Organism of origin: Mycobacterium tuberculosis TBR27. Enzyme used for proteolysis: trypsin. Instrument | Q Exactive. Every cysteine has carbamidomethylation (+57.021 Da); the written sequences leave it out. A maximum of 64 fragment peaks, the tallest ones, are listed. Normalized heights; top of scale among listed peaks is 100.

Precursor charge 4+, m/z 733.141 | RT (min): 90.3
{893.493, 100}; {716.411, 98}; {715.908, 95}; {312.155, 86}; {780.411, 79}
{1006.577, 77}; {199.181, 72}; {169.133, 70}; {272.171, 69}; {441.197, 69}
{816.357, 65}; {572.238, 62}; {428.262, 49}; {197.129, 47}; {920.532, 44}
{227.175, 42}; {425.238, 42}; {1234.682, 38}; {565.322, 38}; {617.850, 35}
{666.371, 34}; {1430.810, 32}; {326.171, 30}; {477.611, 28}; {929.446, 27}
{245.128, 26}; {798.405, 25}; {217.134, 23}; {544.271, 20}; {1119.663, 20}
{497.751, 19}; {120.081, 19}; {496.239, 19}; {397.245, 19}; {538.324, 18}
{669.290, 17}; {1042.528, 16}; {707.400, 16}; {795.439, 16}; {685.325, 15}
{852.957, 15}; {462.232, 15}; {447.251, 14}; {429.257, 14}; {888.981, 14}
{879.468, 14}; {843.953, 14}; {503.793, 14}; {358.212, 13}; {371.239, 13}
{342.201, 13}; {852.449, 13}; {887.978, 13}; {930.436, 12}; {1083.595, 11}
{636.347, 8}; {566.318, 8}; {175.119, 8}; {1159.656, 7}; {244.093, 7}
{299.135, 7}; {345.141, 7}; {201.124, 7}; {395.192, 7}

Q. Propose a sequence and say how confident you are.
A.
- ILPVEDMPFLADGTPVDIILNTHGVPR 99%

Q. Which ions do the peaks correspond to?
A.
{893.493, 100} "y8"; {716.411, 98} "y13^2+ 13C"; {715.908, 95} "y13^2+"; {312.155, 86} "int PVD"; {780.411, 79} "y7"
{1006.577, 77} "y9"; {199.181, 72} "a2"; {169.133, 70} "int PV-CO"; {272.171, 69} "y2"; {441.197, 69} "int PVED"
{816.357, 65} "?"; {572.238, 62} "int PVEDM"; {428.262, 49} "y4"; {197.129, 47} "int PV"; {920.532, 44} "?"
{227.175, 42} "b2"; {425.238, 42} "int PVDI"; {1234.682, 38} "y11"; {565.322, 38} "y5"; {617.850, 35} "y11^2+"
{666.371, 34} "y6"; {1430.810, 32} "y13"; {326.171, 30} "int PVE"; {477.611, 28} "y13^3+"; {929.446, 27} "?"
{245.128, 26} "int PF"; {798.405, 25} "b7"; {217.134, 23} "int PF-CO"; {544.271, 20} "int PFLAD"; {1119.663, 20} "y10"
{497.751, 19} "?"; {120.081, 19} "immonium F"; {496.239, 19} "?"; {397.245, 19} "?"; {538.324, 18} "int PVDII"
{669.290, 17} "int PVEDMP"; {1042.528, 16} "b9"; {707.400, 16} "y13-NH3^2+"; {795.439, 16} "?"; {685.325, 15} "?"
{852.957, 15} "y16^2+ 13C"; {462.232, 15} "?"; {447.251, 14} "y8^2+"; {429.257, 14} "?"; {888.981, 14} "?"
{879.468, 14} "y17-NH3^2+"; {843.953, 14} "?"; {503.793, 14} "y9^2+"; {358.212, 13} "int PFL"; {371.239, 13} "y3"
{342.201, 13} "int DII"; {852.449, 13} "y16^2+"; {887.978, 13} "y17^2+"; {930.436, 12} "?"; {1083.595, 11} "?"
{636.347, 8} "?"; {566.318, 8} "y5 13C"; {175.119, 8} "y1"; {1159.656, 7} "?"; {244.093, 7} "int ADG"
{299.135, 7} "?"; {345.141, 7} "int ADGT"; {201.124, 7} "?"; {395.192, 7} "?"

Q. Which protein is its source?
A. DNA-directed RNA polymerase subunit beta (rpoB, P9WGY9), residues 898 to 924.

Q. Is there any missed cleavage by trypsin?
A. Zero missed sites.

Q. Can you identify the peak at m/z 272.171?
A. The peak at m/z 272.171 is assigned to y2, which represents the last 2 residues (PR), charge 1+.

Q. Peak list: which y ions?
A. y1, y2, y3, y4, y5, y6, y7, y8, y9, y10, y11, y13, y16 and y17.